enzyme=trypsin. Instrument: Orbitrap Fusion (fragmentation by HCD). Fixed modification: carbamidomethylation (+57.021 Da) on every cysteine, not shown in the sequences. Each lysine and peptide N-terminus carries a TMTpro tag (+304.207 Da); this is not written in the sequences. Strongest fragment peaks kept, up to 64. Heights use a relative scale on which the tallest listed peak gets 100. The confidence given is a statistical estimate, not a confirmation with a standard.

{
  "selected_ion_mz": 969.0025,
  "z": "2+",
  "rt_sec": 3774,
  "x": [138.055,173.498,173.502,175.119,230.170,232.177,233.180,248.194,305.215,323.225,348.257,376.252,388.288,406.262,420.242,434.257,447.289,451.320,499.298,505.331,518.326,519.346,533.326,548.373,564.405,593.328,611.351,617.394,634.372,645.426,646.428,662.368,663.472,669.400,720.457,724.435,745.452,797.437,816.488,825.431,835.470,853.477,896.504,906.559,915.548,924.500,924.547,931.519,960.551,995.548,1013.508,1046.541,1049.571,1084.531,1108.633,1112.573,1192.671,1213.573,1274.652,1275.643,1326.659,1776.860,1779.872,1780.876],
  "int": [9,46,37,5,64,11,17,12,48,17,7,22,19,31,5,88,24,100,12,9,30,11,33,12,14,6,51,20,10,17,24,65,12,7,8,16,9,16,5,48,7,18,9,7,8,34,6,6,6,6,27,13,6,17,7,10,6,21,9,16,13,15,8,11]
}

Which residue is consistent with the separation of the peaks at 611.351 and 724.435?
Delta = 113.084; match: leucine or isoleucine (L/I) (residue mass 113.084).

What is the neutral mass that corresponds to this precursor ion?
Applying (m/z − 1.00728) × 2 yields 1935.990 Da.

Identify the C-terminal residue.
It is lysine (K).

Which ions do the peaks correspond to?
intact tag (305.215), a1 (406.262), b1 (434.257), y1 (451.320), a2 (505.331), b2 (533.326), y2 (611.351), a3 (634.372), b3 (662.368), y3 (724.435), a4 (797.437), b4 (825.431), y4-H2O (835.470), y4 (853.477), a5 (896.504), b5 (924.500), y5 (1013.508), b6 (1084.531), y6 (1112.573), b7 (1213.573), y7 (1275.643), b8 (1326.659)

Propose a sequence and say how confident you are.
EVEYVCELCK, probability 0.99

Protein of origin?
LIM and cysteine-rich domains protein 1 (Lmcd1, Q6AYF2), residues 238 to 247.

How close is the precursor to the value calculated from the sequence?
The error is -1.4 ppm relative to the theoretical m/z of 969.0038.